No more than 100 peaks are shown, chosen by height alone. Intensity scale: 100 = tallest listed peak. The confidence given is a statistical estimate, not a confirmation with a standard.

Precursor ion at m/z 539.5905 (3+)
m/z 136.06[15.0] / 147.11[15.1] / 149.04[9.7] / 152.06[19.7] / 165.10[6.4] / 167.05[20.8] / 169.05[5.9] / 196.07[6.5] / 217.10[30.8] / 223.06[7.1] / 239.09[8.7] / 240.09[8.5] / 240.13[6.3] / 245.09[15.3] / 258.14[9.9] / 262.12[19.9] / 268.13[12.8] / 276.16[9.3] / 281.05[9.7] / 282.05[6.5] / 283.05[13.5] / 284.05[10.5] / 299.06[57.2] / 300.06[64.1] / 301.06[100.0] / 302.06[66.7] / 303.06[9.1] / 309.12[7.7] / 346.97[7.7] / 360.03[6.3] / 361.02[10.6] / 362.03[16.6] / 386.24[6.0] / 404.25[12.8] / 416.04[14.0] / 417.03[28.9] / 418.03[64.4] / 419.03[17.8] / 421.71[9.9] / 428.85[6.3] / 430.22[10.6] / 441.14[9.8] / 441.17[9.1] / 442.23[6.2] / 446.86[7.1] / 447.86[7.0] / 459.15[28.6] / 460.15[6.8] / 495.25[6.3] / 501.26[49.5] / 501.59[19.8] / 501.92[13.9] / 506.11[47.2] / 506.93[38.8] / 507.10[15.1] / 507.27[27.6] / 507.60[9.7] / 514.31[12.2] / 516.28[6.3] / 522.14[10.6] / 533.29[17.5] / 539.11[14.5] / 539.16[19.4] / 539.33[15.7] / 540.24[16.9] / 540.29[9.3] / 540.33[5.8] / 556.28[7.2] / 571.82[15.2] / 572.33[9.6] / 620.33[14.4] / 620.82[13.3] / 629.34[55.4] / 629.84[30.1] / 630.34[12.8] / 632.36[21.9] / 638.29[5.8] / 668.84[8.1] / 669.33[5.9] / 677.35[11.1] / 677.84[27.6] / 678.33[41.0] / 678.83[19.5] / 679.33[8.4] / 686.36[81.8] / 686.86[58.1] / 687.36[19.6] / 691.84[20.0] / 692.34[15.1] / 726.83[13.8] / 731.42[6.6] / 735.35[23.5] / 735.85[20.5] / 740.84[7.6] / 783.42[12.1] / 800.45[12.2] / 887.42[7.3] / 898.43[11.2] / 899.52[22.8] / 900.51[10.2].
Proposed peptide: FNDDKVS[Phospho]VVEKEK (prob. 99%)
PTMs: phosphorylation on S7
Elemental formula: C67H110N17O27P
Calculated mass: 1615.7495 Da
Precursor mass error: +0.1 ppm
Backbone bonds with an ion: 9 of 12
Ions assigned: y1 at 147.11, b2-17 at 245.09, y2-18 at 258.14, b2 at 262.12, y2 at 276.16, y3-18 at 386.24, y3 at 404.25, prec-98(3+) at 506.93, prec-98(3+) isotope at 507.27, prec-98(3+) 2nd isotope at 507.60, y9-98(2+) at 514.31, y4 at 533.29, y10-98(2+) at 571.82, y10-98(2+) isotope at 572.33, y11-98(2+) at 629.34, y11-98(2+) isotope at 629.84, y11-98(2+) 2nd isotope at 630.34, y5 at 632.36, y12-98(2+) at 686.36, y12-98(2+) isotope at 686.86, y12-98(2+) 2nd isotope at 687.36, y6 at 731.42, y12(2+) at 735.35, y12(2+) isotope at 735.85, y7-98 at 800.45, b8-98 at 887.42, y7 at 898.43, y8-98 at 899.52, y8-98 isotope at 900.51

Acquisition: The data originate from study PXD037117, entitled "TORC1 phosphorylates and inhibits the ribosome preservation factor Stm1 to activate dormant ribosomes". Organisms in this study: Saccharomyces cerevisiae and Homo sapiens. Sample details: extract: phosphopeptides (Fe(III)-IMAC enrichment). The mass spectrometer used for acquisition was Orbitrap Fusion Lumos.